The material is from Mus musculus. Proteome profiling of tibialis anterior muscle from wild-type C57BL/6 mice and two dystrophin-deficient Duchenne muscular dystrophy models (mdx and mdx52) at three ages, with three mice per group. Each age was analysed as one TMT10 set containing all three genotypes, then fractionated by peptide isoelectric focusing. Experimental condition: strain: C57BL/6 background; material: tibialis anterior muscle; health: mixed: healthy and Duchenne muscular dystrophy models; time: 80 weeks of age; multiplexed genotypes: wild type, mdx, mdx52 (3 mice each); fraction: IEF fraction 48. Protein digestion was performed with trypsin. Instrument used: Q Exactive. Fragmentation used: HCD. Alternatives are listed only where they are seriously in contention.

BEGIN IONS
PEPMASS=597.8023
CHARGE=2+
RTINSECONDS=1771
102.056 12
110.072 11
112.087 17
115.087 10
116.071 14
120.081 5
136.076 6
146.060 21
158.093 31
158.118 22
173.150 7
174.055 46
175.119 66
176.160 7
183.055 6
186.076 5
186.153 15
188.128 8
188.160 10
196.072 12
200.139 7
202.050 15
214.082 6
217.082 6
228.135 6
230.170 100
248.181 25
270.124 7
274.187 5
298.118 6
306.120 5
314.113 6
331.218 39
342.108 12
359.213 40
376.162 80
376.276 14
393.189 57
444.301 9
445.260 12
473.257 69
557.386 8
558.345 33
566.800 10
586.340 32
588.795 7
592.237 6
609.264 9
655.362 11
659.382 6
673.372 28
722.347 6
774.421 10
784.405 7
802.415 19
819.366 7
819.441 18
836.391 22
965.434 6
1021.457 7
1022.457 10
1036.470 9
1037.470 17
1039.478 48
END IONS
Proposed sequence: no peptide assigned
Measured neutral mass: 1193.590 Da